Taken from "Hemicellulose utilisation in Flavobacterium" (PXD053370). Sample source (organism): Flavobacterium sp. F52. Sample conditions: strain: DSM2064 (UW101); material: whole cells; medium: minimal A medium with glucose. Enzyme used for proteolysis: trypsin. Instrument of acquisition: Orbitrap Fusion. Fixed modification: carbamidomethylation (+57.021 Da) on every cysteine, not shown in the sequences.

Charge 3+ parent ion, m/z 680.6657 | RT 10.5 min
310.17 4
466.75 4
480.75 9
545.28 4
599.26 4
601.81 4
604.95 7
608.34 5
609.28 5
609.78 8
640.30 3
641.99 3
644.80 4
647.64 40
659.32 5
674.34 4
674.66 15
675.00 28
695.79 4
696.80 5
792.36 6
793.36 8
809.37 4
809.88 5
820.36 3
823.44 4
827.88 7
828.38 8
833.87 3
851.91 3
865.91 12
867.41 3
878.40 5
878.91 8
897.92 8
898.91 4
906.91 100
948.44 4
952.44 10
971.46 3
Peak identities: y2 at 310.17; b10++ at 480.75; y17+++ at 604.95; y5 at 608.34; y10++ at 609.28; y11++ at 644.80; y18+++ at 647.64; b13++ at 659.32; precursor-H2O+++ at 674.66; precursor-NH3+++ at 675.00; y14++ at 792.36; b16++ at 809.37; b9 at 823.44; y15++ at 827.88; y15++ isotope at 828.38; b17++ at 865.91; y16++ at 878.40; y17-H2O++ at 897.92; y17++ at 906.91; y8 at 952.44
Interpretation: VKGTASHAAHQNDDNALYK
P(correct): 0.99
Modifications: none; Molecular formula: C86H134N28O30; Mass error: -3.3 ppm; Explained intensity: 77%; Measured neutral mass: 2038.975 Da